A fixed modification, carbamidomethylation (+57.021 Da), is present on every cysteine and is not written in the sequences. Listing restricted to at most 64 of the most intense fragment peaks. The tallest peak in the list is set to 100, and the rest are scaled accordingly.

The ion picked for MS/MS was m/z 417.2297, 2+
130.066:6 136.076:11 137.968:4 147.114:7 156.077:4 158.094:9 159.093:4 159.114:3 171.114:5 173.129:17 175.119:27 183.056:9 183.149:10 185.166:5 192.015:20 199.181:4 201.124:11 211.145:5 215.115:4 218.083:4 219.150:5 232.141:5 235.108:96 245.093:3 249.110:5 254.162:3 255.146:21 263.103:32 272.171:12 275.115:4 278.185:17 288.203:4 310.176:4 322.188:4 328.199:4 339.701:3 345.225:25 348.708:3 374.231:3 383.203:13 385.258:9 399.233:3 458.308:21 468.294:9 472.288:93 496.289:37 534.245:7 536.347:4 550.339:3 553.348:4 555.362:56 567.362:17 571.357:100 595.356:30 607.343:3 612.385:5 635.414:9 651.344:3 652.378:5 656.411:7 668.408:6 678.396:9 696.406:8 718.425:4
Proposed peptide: DFVSLPR [very high, 99%]
Elemental formula: C38H60N10O11 | Calculated mass: 832.4443 Da | Explained intensity: 51% | Bond coverage: 6 of 6 | Protein match: P-type Ca(2+) transporter (CHLRE_05g242350v5, A0A2K3DSH1) | Protein positions: 681-687 | Taxon: Chlamydomonas reinhardtii | Precursor neutral mass: 832.445 Da
Peak annotations:
571.357,y5
235.108,a2
472.288,y4
263.103,b2
175.119,y1
255.146,y2-NH3
173.129,internal SL-CO
272.171,y2
201.124,internal SL
183.149,internal LP-CO
158.094,y1-NH3
385.258,y3
211.145,internal LP
553.348,y5-H2O
718.425,y6
254.162,y2-H2O
245.093,b2-H2O

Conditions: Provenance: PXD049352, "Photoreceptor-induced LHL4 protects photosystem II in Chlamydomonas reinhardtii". Taxon: Chlamydomonas reinhardtii. The study examines how the LHC-like protein LHL4, induced by UV-B and blue light photoreceptor signalling in Chlamydomonas reinhardtii, protects photosystem II under light stress. Crosslinking mass spectrometry was applied to LHL4-containing blue native gel bands from thylakoids to map its interaction with monomeric photosystem II core complexes. The proteins were cleaved with trypsin. The peptides were measured on Orbitrap Exploris 480.